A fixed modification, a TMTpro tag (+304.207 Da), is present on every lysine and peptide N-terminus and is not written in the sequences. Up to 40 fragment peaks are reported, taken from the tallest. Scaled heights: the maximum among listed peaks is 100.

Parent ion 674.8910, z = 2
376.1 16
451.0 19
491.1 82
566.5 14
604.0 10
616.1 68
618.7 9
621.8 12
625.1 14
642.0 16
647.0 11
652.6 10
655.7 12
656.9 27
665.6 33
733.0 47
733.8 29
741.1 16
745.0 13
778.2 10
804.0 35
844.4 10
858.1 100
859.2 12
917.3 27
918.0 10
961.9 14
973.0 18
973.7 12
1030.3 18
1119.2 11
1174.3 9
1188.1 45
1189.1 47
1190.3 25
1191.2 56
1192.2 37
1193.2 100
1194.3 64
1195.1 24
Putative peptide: ADIEALLGSR
Confidence in the match: almost certain, 99%
Molecular formula: C52[13C]7H102N14[15N]2O19
Monoisotopic mass: 1347.7683 Da
Error: -0.6 ppm
Bond coverage: 8 of 9
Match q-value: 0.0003
Residues the ladder does not order: G8-S9
What each peak is:
- b1+, 376.1
- b2+, 491.1
- b3+, 604.0
- y6+, 616.1
- precursor-H2O++, 665.6
- b4+, 733.0
- b4+ iso1, 733.8
- y7+, 745.0
- b5+, 804.0
- y8+, 858.1
- y8+ iso1, 859.2
- b6+, 917.3
- b7+, 1030.3
- b9+, 1174.3

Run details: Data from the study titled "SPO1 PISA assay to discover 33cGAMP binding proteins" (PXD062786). Sample species: Bacillus phage SPO1. Conditions of this sample: material: phage-infected cell lysate; extract: soluble protein after heat treatment (PISA); multiplexed conditions: buffer control, 3′3′-cGAMP 200 µM, 3′3′-cGG 200 µM; heat gradient 48–58 °C. Digestion protease: trypsin. Data were collected with CID fragmentation on Orbitrap Eclipse. Fragment masses are of low resolution, good to about 0.5 m/z.